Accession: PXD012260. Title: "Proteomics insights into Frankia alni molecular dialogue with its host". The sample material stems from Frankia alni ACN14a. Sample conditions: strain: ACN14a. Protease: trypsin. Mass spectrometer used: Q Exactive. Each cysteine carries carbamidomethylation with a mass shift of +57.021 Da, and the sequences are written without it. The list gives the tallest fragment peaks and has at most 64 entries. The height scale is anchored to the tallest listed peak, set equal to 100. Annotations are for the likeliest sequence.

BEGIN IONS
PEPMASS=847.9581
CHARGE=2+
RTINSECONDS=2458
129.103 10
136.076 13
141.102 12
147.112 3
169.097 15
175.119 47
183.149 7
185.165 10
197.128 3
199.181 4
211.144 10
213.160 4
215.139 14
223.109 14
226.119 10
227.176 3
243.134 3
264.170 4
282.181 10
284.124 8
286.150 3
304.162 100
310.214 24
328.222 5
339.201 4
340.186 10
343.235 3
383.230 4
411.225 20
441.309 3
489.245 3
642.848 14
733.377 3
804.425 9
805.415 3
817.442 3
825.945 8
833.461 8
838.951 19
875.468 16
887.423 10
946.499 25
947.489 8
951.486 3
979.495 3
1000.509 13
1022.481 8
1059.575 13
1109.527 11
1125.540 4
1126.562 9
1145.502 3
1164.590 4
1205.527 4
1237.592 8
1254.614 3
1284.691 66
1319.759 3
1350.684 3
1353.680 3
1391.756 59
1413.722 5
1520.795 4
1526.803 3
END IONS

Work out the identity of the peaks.
y2 = 304.162; y12 = 1284.691; b14 = 1391.756; y1 = 175.119; y9 = 946.499; b4 = 411.225; prec-H2O++ = 838.951; y8 = 875.468; b2 = 169.097; y12++ = 642.848; LE-CO internal = 215.139; y10 = 1059.575; a2 = 141.102; b3 = 282.181; PQ internal = 226.119; PLE internal = 340.186; PL internal = 211.144; y7 = 804.425; PL-CO internal = 183.149; y13 = 1413.722; PQI internal = 339.201; a4 = 383.230; b3-H2O = 264.170; b15 = 1520.795; y14 = 1526.803; LE internal = 243.134; y6 = 733.377; y2-H2O = 286.150

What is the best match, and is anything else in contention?
APLEPQIAAAQTTVER (0.99)

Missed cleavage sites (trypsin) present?
Missed cleavages: none.

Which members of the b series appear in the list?
b2, b3, b4, b14 and b15.

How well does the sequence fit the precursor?
The theoretical m/z is 847.9572, which gives an error of +1.0 ppm.

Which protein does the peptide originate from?
AAA+ ATPase domain-containing protein (FRAAL0246, Q0RU21), residues 476 to 491.